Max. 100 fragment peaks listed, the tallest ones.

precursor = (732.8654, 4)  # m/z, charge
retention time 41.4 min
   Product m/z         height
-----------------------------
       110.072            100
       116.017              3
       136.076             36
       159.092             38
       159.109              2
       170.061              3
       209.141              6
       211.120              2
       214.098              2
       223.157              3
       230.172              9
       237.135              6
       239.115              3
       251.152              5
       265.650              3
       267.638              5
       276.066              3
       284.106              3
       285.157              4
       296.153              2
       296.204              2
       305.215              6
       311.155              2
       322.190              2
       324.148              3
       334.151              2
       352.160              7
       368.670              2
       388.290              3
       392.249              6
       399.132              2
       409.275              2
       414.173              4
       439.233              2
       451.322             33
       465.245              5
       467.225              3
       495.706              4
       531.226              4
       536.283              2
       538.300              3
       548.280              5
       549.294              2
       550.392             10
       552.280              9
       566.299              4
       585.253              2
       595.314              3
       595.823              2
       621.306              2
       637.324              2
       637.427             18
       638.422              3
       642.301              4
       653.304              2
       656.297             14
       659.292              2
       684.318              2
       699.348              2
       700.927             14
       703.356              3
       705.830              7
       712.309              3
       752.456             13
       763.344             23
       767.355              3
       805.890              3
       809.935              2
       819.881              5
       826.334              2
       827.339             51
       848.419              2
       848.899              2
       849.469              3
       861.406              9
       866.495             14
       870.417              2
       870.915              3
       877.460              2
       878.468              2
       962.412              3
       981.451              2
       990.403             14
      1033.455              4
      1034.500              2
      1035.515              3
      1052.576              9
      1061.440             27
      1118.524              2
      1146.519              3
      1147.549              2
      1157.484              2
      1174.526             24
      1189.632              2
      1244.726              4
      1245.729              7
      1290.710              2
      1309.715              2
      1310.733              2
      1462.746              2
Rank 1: [+304.2071]-SC[+57.0215]C[+57.0215]DYALHVDITHWNDSVK[+304.2071]
Estimated confidence: very strong
Modified residues: a TMTpro tag on the N-terminus, carbamidomethylation on C2, carbamidomethylation on C3 and a TMTpro tag on K19
Chemical formula: C115[13C]14H196N30[15N]4O39S2
Calculated mass: 2927.4191 Da
Error: +4.6 ppm
Explained intensity: 75%
Bond coverage: 18 of 18
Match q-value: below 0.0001
Protein: Dihydropyrimidinase-related protein 3 (Dpysl3, Q62188)
Measured neutral mass: 2927.432 Da
Order taken from the database: none
Interpreted peaks: 110.072 (imm H); 136.076 (imm Y); 159.092 (imm W); 209.141 (internal HV-CO); 211.120 (internal TH-CO); 223.157 (internal LH-CO); 237.135 (internal HV); 239.115 (internal TH); 251.152 (internal LH); 276.066 (internal C[+57.0215]D); 296.153 (internal HW-CO); 305.215 (cleaved tag); 322.190 (internal ALH); 324.148 (internal HW); 392.249 (b1); 451.322 (y1); 465.245 (internal LHVD); 467.225 (internal DITH); 550.392 (y2); 552.280 (b2); 637.427 (y3); 656.297 (b8(2+)); 684.318 (a3); 705.830 (b9(2+)); 712.309 (b3); 752.456 (y4); 763.344 (b10(2+)); 819.881 (b11(2+)); 827.339 (b4); 849.469 (y5-NH3); 861.406 (b12-H2O(2+)); 866.495 (y5); 870.417 (b12(2+)); 870.915 (b12(2+) M+1); 962.412 (a5); 990.403 (b5); 1052.576 (y6); 1061.440 (b6); 1146.519 (b16(2+)); 1174.526 (b7); 1189.632 (y7)

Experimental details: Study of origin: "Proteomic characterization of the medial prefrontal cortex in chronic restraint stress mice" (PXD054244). Species of origin: Mus musculus. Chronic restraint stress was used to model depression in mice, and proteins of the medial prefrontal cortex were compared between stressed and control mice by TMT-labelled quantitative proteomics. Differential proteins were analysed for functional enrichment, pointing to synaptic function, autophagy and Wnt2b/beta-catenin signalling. Medial prefrontal cortex lysed in SDS buffer with protease inhibitors, reduced with DTT, alkylated with iodoacetamide, acetone precipitated, digested, TMT labelled; LC-MS/MS on Orbitrap Fusion Lumos. Sample conditions: material: medial prefrontal cortex. Protease used: trypsin. What were the spectra measured on? Orbitrap Fusion Lumos.